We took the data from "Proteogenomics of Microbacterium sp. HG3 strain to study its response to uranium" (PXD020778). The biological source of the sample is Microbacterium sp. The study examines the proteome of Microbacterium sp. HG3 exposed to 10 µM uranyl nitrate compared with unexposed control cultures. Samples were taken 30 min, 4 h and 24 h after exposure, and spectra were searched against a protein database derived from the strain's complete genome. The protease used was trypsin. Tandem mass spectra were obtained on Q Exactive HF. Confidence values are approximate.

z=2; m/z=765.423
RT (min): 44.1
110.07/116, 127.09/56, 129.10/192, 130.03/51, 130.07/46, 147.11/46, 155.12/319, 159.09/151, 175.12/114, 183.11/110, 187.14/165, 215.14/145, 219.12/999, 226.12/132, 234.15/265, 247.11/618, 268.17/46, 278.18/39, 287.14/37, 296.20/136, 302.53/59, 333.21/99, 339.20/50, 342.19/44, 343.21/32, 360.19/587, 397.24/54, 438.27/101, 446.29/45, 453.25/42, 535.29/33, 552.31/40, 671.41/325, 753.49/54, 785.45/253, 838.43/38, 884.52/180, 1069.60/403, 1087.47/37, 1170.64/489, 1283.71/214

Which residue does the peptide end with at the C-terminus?
The residue is lysine (K).

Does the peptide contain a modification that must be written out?
Reportable modification: yes; oxidation on M1.

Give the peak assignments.
147.11 y_1 | 234.15 y_2 | 333.21 y_3 | 446.29 y_4 | 671.41 y_6 | 785.45 y_7 | 884.52 y_8 | 1069.60 y_10 | 1170.64 y_11 | 1283.71 y_12 | 247.11 b_2 | 360.19 b_3 | 129.10 y_1-H2O | 183.11 b_2-CH4SO | 296.20 b_3-CH4SO | 342.19 b_3-H2O | 397.24 b_4-CH4SO | 219.12 a_2 | 187.14 int. LT-CO | 215.14 int. LT | 226.12 int. PQ | 287.14 int. TGQ | 339.20 int. PQL | 438.27 int. PQLV | 453.25 int. NPQL

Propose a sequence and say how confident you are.
M[Oxidation]VLTGQVNPQLVSK
Chance of being right: 0.99

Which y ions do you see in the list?
y1, y2, y3, y4, y6, y7, y8, y10, y11 and y12.

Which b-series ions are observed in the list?
b2 and b3.

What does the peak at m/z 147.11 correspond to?
The annotation at m/z 147.11 is y_1, which stands for the last residue (K), charge 1+.

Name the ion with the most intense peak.
The peak at m/z 219.12 is the ion a_2, which here means the first 2 residues (MV), charge 1+, minus CO.